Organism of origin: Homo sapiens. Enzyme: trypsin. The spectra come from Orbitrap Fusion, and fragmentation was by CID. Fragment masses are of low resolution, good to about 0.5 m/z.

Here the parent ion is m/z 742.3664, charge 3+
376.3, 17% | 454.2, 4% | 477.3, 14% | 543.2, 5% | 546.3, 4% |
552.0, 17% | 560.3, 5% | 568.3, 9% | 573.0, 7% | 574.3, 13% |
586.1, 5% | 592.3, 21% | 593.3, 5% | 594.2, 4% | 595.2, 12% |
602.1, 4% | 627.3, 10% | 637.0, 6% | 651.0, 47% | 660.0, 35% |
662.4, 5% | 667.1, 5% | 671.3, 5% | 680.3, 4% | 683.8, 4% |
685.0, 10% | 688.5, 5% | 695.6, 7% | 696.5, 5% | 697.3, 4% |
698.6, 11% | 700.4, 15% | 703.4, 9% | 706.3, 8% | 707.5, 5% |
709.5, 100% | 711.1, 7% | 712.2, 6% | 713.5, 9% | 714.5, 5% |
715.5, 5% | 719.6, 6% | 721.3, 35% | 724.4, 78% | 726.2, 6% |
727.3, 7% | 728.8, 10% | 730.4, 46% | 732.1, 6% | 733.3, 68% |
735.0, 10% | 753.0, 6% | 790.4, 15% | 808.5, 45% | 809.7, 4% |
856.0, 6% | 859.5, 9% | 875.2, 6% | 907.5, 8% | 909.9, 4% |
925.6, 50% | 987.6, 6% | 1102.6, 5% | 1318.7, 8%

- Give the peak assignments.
  376.3 is y1+ +K(+229.16) | 477.3 is y2+ +T | 592.3 is y3+ +D | 721.3 is y4+ +E | 808.5 is y5+ +S | 907.5 is y6+ +V | 454.2 is y6++ | 683.8 is y10++ | 560.3 is b3+ +(+229.16)-NSE | 730.4 is b4+ +K(+42.01) | 859.5 is b5+ +E | 987.6 is b6+ +Q | 1102.6 is b7+ +D | 552.0 is b7++ | 595.2 is b8++ +S | 1318.7 is b9+ +E | 660.0 is b9++ | 709.5 is b10++ +V | 753.0 is b11++ +S | 925.6 is b14++ +EDT | 574.3 is y3-H2O+ | 703.4 is y4-H2O+ | 790.4 is y5-H2O+ | 651.0 is b9-H2O++ | 700.4 is b10-H2O++ | 593.3 is y3+ isotope

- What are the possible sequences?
  - (+229.16)-NSEK(+42.01)EQDSEVSEDTK(+229.16) (99%)